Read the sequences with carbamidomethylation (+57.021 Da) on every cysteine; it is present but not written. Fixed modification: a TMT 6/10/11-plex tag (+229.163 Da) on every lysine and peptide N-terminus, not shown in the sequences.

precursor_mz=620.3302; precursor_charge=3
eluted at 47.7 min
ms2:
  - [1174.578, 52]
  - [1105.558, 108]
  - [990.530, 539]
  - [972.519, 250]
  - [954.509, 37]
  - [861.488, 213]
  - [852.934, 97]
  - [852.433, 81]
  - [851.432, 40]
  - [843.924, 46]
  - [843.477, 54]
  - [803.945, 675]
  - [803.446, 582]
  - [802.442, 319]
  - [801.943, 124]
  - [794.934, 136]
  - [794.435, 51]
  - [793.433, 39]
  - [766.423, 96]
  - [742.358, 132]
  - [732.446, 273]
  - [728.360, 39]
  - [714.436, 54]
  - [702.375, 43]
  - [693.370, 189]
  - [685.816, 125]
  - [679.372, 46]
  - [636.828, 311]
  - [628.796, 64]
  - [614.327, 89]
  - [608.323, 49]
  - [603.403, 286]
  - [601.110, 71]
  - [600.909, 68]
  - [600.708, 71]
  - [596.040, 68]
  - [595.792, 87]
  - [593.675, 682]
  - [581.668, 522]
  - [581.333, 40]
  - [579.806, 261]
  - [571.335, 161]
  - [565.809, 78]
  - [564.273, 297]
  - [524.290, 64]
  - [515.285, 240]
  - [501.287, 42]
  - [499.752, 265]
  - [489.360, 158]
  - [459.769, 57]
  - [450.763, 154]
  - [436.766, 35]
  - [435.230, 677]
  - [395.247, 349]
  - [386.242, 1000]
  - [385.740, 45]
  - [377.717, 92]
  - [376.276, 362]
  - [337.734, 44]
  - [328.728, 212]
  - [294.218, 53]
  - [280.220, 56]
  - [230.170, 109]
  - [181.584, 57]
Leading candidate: KS[Phospho]DEEENIK
Conf.: 0.99
Formula: C68[13C]12H135N15[15N]3O29P
Calculated mass: 1857.9694 Da
Precursor mass error: -0.3 ppm
Share of listed intensity explained: 57%
Bond coverage: 8 of 8
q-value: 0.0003
Stretches of unproven order: none
Assigned peaks:
ion	m/z
b3-H3PO4 2+	386.242
b3 2+	435.230
y6	990.530
y1	376.276
b7-H3PO4 2+	636.828
b5 2+	564.273
y3	603.403
y4	732.446
b4 2+	499.752
b6-H3PO4 2+	579.806
y6-H2O	972.519
b5-H3PO4 2+	515.285
y5	861.488
b2-H3PO4 2+	328.728
b8-H3PO4 2+	693.370
y2	489.360
b4-H3PO4 2+	450.763
b8 2+	742.358
b7 2+	685.816
tag ion	230.170
y7	1105.558
b2 2+	377.717
prec-H2O 3+	614.327
b3-NH3	852.433
b6 2+	628.796
y5-H2O	843.477
y4-H2O	714.436
b1 2+	294.218
y8-H3PO4	1174.578

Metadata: Species sampled: Plasmodium falciparum 3D7. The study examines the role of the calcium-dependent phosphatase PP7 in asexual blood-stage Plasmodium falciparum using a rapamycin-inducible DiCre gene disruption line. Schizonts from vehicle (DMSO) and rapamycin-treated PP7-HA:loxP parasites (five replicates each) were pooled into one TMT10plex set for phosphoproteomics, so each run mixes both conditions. The sample: strain: 3D7 DiCre PP7-HA:loxP; material: schizonts (saponin-lysed parasite pellet); medium: RPMI 1640 with Albumax II in human erythrocytes; extract: SMOAC phosphopeptide enrichment, basic reversed-phase fractionation; tmt channels: vehicle (DMSO) vs rapamycin-induced PP7 disruption, 5 each; fraction: fraction 4. Proteolysis was carried out with trypsin. Setup: Orbitrap Eclipse, CID.